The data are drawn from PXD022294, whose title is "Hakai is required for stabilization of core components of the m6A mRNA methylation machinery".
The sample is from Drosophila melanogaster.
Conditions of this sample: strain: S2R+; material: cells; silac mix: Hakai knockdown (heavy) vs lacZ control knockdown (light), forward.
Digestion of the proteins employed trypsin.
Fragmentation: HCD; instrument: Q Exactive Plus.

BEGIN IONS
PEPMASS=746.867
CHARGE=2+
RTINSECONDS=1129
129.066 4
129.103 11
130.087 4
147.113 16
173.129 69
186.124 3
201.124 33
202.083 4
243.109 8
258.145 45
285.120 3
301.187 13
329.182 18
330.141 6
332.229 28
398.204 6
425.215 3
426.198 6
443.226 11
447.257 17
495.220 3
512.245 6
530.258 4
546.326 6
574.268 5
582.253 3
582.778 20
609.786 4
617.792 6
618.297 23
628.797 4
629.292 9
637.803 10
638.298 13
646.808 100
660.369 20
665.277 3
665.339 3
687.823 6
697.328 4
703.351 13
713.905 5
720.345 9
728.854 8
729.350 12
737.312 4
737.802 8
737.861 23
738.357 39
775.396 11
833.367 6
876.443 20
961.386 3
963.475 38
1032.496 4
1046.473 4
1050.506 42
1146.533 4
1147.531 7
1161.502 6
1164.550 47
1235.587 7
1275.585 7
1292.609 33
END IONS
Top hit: SLGANSSTDNVDGKK - 99%
PTMs: none
Matched intensity: 89%
Cleavages seen: 13 of 14
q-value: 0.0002
Stretches of unproven order: G13-K14
Peak identities: 129.066 int GA | 129.103 y1-H2O | 130.087 y1-NH3 | 147.113 y1 | 173.129 a2 | 186.124 int GK | 201.124 b2 | 202.083 int NS | 243.109 int GAN | 258.145 b3 | 301.187 a4 | 329.182 b4 | 330.141 int GANS | 332.229 y3 | 425.215 b5-H2O | 426.198 b5-NH3 | 443.226 b5 | 447.257 y4 | 512.245 b6-H2O | 530.258 b6 | 546.326 y5 | 574.268 y11-NH3++ | 582.778 y11++ | 609.786 y12-NH3++ | 618.297 y12++ | 637.803 y13-H2O++ | 638.298 y13-NH3++ | 646.808 y13++ | 660.369 y6 | 703.351 y14++ | 737.861 parent-H2O++ | 738.357 parent-NH3++ | 775.396 y7 | 833.367 b9 | 876.443 y8 | 963.475 y9 | 1032.496 y10-H2O | 1046.473 b11 | 1050.506 y10 | 1146.533 y11-H2O | 1147.531 y11-NH3 | 1161.502 b12 | 1164.550 y11 | 1235.587 y12 | 1275.585 y13-NH3 | 1292.609 y13